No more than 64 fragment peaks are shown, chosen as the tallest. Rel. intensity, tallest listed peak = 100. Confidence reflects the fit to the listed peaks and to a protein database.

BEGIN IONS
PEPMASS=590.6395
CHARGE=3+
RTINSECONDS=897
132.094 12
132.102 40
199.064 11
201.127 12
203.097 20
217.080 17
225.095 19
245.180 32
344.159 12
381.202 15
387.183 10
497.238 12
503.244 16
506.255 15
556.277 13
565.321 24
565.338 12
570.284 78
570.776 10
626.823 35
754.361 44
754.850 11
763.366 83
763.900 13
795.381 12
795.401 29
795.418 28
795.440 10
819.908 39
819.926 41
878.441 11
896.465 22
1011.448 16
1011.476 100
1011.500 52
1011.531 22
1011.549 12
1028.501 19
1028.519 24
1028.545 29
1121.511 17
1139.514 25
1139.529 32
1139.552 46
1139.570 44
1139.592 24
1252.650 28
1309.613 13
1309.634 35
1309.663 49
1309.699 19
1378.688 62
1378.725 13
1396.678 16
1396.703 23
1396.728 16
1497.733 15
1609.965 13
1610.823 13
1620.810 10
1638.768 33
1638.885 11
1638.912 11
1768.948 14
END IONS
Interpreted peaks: 132.10: y1, 245.18: y2, 225.10: b2, 381.20: b3, 565.32: b5, 795.42: b7, 896.47: b8, 1011.48: b9, 506.26: b9^2+, 1139.55: b10, 570.28: b10^2+, 1252.65: b11, 626.82: b11^2+, 1309.66: b12, 1396.68: b13, 763.37: b14^2+, 1638.77: b15, 819.91: b15^2+, 878.44: b8-18, 497.24: b9-18^2+, 1121.51: b10-18, 1378.69: b13-18, 754.36: b14-18^2+, 754.85: b14-17^2+, 1620.81: b15-18, 1610.82: a15, 217.08: internal-TD, 387.18: internal-IGSE, 570.78: b10^2+ isotope
Candidate peptides:
  SHRIATETDQIGSEII (confidence 99%)
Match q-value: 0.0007
Protein: Vesicle transport through interaction with t-SNAREs homolog 1B (VTI1B, Q9UEU0)
Position in protein: 149-164
Neutral mass: 1768.897 Da
Order taken from the database: S1-H2, I4-A5, T6-E7

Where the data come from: The sample originates from Homo sapiens. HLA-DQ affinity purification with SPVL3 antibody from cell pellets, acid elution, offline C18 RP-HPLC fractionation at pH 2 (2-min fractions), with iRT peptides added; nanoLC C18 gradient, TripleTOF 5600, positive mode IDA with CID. Sample conditions: run type: fraction series; strain: IHW09060; material: HLA-homozygous B lymphoblastoid cells; medium: RPMI with 15% fetal bovine serum and sodium pyruvate; extract: HLA-DQ-bound peptides (SPVL3 antibody affinity eluate); fraction: RP-HPLC fraction 21. No protease step here; the peptides were measured undigested. Instrument of acquisition: TripleTOF 5600.